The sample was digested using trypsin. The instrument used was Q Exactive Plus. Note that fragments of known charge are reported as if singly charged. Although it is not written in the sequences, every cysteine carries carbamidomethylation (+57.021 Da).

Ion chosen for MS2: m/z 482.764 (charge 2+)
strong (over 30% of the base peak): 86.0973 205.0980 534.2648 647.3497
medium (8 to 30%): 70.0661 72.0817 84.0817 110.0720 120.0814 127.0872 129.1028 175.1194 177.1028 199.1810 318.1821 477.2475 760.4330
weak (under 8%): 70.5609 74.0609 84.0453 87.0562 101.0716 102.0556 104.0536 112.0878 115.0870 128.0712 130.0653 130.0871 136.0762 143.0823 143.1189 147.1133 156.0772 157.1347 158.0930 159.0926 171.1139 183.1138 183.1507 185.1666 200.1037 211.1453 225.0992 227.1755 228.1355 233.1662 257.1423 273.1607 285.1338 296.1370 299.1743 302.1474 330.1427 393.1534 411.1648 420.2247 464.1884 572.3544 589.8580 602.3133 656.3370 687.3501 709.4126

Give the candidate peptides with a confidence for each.
  GFLIGGTSGR	0.99

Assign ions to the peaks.
y1	175.1194
y4	420.2247
y5	477.2475
y6	534.2648
y7	647.3497
y8	760.4330
b2	205.0980
b3	318.1821
y1-NH3	158.0930
y3-NH3	302.1474
a2	177.1028
internal IG-CO	143.1189
internal IG	171.1139
internal LI-CO	199.1810
internal LI	227.1755
internal IGG	228.1355
imm(T)	74.0609
imm(L/I)	86.0973
imm(R-NH3)	112.0878
imm(F)	120.0814

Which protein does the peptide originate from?
Pyruvate dehydrogenase E1 component (aceE, A0A330GE00), residues 622 to 631; the same sequence is also encoded elsewhere (other genes: 1).

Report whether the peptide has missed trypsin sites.
Count: 0.

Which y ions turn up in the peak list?
y1, y4, y5, y6, y7 and y8.

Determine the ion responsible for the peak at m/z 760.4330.
m/z: 760.4330 | Ion: y8 | Description: the last 8 residues (LIGGTSGR), charge 1+